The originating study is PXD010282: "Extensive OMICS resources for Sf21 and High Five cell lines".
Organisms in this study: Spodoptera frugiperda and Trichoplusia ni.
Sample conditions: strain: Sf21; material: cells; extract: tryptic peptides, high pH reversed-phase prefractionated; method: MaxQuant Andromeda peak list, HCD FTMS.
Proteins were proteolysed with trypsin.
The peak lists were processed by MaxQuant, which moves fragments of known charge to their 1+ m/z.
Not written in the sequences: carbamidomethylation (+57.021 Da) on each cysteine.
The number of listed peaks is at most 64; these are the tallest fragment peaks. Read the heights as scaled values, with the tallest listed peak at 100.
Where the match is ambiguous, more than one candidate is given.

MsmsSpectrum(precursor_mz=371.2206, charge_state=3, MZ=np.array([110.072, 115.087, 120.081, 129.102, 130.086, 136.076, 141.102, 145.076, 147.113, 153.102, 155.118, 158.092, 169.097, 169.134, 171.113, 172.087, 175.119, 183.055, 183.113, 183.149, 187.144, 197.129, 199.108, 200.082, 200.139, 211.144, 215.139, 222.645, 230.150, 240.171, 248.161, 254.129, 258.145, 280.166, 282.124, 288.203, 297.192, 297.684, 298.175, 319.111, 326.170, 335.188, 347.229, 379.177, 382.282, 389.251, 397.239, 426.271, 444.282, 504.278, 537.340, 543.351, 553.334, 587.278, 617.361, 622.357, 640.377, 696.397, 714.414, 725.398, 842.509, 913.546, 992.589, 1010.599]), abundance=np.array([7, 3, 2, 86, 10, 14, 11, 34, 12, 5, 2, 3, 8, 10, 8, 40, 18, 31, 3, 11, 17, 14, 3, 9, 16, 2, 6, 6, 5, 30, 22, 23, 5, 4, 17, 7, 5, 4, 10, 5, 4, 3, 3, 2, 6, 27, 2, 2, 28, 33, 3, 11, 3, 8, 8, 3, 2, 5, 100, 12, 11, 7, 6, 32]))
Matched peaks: 714.414: y6 | 504.278: y4 | 1010.599: y9 | 389.251: y3 | 175.119: y1 | 842.509: y7 | 171.113: a2 | 617.361: y5 | 288.203: y2 | 913.546: y8 | 992.589: y9-H2O | 696.397: y6-H2O | 297.192: int. PAK | 326.170: int. PID | 199.108: b2 | 158.092: y1-NH3 | 622.357: int. PAKPID
First choice: TPAKPIDTLR - 0.99
Modifications: none
Molecular formula: C49H86N14O15
Monoisotopic mass: 1110.6397 Da
Intensity explained: 33%
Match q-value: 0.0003
Observed mass: 1110.640 Da
Residues whose order the peaks leave open: none